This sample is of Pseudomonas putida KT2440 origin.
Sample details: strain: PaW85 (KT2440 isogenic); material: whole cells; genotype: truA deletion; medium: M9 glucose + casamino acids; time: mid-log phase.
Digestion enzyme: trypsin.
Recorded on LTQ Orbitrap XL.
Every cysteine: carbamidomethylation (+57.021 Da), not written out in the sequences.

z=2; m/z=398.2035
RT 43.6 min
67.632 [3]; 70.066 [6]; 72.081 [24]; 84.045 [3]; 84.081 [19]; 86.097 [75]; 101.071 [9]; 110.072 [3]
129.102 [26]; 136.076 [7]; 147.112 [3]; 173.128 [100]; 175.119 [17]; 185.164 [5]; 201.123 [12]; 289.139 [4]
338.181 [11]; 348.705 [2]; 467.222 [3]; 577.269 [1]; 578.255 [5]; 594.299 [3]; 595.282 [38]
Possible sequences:
1. LSGAEYR (very likely)
PTMs: none
Calculated monoisotopic mass: 794.3923 Da
Matched intensity: 73%
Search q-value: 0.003
Ions assigned: 173.128 = a2, 86.097 = immonium L/I, 595.282 = y5, 175.119 = y1, 201.123 = b2, 338.181 = y2, 136.076 = immonium Y, 578.255 = y5-NH3, 289.139 = y5-H2O++, 84.045 = immonium E-H2O, 467.222 = y3, 577.269 = y5-H2O